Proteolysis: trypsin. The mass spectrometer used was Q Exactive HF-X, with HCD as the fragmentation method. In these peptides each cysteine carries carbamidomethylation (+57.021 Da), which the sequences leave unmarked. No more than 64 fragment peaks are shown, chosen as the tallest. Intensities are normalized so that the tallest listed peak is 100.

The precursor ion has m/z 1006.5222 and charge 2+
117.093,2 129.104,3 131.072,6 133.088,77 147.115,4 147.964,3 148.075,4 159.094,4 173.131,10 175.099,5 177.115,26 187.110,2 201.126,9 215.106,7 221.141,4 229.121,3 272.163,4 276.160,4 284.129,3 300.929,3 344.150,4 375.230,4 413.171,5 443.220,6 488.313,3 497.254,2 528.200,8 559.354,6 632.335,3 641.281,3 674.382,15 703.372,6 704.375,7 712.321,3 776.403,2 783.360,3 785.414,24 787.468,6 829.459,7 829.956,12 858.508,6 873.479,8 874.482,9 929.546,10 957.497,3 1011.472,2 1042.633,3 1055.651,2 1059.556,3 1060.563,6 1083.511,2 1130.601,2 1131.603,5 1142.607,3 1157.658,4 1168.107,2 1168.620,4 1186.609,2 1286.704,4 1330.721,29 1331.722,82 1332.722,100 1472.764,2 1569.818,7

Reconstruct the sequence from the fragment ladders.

The precursor, m/z 1006.5222 with charge state 2+, has neutral mass 2011.030 Da.

y-ion ladder, read starting at the C-terminus, from H2O plus a proton (19.018):
y1 147.115: +128.097 = K
y2 276.160: +129.045 = E
y3 375.230: +99.070 = V
y4 488.313: +113.083 = L/I
y5 559.354: +71.041 = A
y6 674.382: +115.028 = a gap consistent with D
y7 787.468: +113.086 = L/I
y8 858.508: +71.040 = A
y9 929.546: +71.038 = A
y10 1042.633: +113.087 = L/I
y11 1157.658: +115.025 = D
y12 1286.704: +129.046 = E
y? 1472.764: +186.060 = perhaps W, or A + D, or E + G (order unknown)
y? 1569.818: +97.054 = P
The whole peptide (MH+) lies 442.22 above the last y ion, matching an open gap

b ladder, starting at 1.007 for a proton, read from the N-terminus:
b2 215.106: +214.099 = perhaps D + V (order unknown)
b4 443.220: +228.114 = perhaps D + L/I, or E + V (order unknown)

That gives <214.099><228.114>P<186.060>EDLAAL<115.028>ALVEK; these steps do not settle the rest. Each L may be isoleucine.

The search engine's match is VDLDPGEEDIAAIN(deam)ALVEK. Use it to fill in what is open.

214.099: VD, 214.095 by calculation
228.114: LD, 228.111 by calculation
186.060: GE, 186.064 by calculation
115.028: N(deam), 115.027 by calculation
Whole peptide: calculated 2011.000 Da, measured 2011.030.

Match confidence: 99%
Labelled peaks:
y1-H2O 129.104
y1 147.115
a2 187.110
b2 215.106
y2 276.160
y3 375.230
b4 443.220
y4 488.313
y5 559.354
y6 674.382
y15-H2O^2 776.403
y15^2 785.414
y7 787.468
y8 858.508
y9 929.546
y10 1042.633
y11 1157.658
y12 1286.704
y14 1472.764
y15 1569.818